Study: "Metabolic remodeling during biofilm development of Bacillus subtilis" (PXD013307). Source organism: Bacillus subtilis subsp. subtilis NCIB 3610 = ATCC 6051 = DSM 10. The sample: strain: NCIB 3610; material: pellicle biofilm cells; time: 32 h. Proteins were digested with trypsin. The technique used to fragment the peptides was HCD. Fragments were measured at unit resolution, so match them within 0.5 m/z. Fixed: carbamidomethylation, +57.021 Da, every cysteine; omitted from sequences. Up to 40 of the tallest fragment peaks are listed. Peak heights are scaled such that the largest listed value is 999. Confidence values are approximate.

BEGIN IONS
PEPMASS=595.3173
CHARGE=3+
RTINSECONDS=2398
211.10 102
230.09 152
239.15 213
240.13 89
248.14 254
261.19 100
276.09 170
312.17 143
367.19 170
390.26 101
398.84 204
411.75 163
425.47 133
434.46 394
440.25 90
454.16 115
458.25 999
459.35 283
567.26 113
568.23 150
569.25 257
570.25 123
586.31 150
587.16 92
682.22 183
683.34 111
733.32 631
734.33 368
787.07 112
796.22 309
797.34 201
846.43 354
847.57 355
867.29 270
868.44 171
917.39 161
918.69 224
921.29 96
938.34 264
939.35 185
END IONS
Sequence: THQSLDNAALFQPITK
Reliability: 0.99
Alternatives: none
Formula: C79H126N22O25 | Bond coverage: 11 of 15 | Protein: Acetolactate synthase (alsS, Q04789) | Measured neutral mass: 1782.930 Da | Residues whose order the peaks leave open: T1-H2, Q3-S4, P13-I14, T15-K16
Annotation: a2 (211.10), y2-H2O or y4²⁺ (230.09), b2 (239.15), y2 (248.14), b3 or y6²⁺ (367.19), b7²⁺ (398.84), b8²⁺ (434.46), y4-H2O (440.25), b4 (454.16), y4 (458.25), b5 (567.26), y5-H2O (568.23), y5-NH3 (569.25), y5-NH3 iso1 (570.25), y5 (586.31), b6 (682.22), y6 (733.32), y6 iso1 (734.33), b7 (796.22), b7 iso1 (797.34), y7 (846.43), b8 (867.29), b8 iso1 (868.44), y8 (917.39), b9 (938.34), b9 iso1 (939.35)